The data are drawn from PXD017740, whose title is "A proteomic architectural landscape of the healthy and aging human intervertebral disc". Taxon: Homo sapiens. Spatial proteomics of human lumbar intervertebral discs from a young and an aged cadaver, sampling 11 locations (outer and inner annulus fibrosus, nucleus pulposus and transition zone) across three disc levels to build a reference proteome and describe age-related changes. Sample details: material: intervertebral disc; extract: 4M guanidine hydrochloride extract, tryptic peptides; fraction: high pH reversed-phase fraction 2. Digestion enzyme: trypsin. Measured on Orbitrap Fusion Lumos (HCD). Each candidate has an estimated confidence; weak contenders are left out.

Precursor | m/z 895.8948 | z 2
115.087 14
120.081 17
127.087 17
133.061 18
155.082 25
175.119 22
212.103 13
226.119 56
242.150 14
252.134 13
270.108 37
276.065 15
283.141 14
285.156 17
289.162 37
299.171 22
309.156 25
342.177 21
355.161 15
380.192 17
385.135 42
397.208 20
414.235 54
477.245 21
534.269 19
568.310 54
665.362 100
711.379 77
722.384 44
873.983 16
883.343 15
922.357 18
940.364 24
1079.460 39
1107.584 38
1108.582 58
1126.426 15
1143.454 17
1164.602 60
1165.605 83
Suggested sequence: GEPGDDGPSGAEGPPGPQGL (fairly high)
Modified residues: none
Molecular formula: C74H111N21O31
Precursor mass error: -0.2 ppm
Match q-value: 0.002
Species: Homo sapiens
Residues whose order the peaks leave open: G1-A11, P15-G16, P17-L20
What each peak is:
252.134 int GPP
270.108 int PGD
283.141 int GPQ
299.171 y(3)-H2O
309.156 int GPPG
355.161 int AEGP
380.192 int PGPQ
385.135 int PGDD
397.208 y(4)-NH3
414.235 y(4)
477.245 int PPGPQ
534.269 int PPGPQG
568.310 y(6)
665.362 y(7)
722.384 y(8)
922.357 b(11)-H2O
940.364 b(11)
1126.426 b(13)